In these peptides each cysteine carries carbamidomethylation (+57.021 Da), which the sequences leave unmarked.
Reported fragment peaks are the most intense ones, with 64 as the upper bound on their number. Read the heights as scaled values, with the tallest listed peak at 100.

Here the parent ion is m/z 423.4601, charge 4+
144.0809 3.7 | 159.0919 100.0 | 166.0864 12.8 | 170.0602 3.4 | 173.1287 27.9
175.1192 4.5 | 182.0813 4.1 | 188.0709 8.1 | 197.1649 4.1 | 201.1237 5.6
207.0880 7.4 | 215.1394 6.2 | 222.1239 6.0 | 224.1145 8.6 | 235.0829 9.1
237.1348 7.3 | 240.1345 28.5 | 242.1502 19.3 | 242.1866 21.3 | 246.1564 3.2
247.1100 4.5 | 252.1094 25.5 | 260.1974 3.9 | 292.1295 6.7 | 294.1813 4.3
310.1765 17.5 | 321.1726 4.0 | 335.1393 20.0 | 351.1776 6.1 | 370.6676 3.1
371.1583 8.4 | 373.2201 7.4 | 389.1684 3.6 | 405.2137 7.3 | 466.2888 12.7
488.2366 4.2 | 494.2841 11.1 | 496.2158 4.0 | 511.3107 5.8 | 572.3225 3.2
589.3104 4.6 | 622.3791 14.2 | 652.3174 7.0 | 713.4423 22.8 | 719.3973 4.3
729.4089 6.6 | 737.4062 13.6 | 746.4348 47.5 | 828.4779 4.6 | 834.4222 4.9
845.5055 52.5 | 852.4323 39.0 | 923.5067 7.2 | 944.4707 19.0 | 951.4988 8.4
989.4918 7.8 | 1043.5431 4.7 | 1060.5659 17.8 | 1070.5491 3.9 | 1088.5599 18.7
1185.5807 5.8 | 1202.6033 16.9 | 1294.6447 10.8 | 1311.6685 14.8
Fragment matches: 159.0919 Imm-W; 166.0864 y(1); 173.1287 a(2); 201.1237 b(2); 351.1776 internal VHN; 370.6676 y(5)++; 389.1684 internal HNH; 466.2888 a(4); 488.2366 internal VHNH; 494.2841 b(4); 496.2158 internal HKDD; 622.3791 b(5); 719.3973 b(6)-H2O; 737.4062 b(6); 834.4222 b(7)-H2O; 852.4323 b(7); 923.5067 a(8); 951.4988 b(8); 1060.5659 a(9); 1070.5491 b(9)-H2O; 1088.5599 b(9); 1185.5807 b(10)-NH3; 1202.6033 b(10)
Candidate: SIRHKDDVHNHWF
Confidence: 0.99
Could also be: nothing close
Modified residues: none; Elemental formula: C76H107N25O20; Share of listed intensity explained: 43%; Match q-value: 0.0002; Source protein: Complex I-B14.7 (nduf-11, Q17512); Observed mass: 1689.811 Da; Order taken from the database: S1-I2, R3-H4, H11-W12

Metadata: Material from Caenorhabditis elegans was analysed. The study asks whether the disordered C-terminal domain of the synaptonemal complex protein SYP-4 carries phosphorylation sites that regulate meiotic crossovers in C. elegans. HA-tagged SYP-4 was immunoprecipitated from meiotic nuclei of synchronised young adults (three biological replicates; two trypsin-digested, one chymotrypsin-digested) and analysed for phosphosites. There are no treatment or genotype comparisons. Digestion enzyme: chymotrypsin.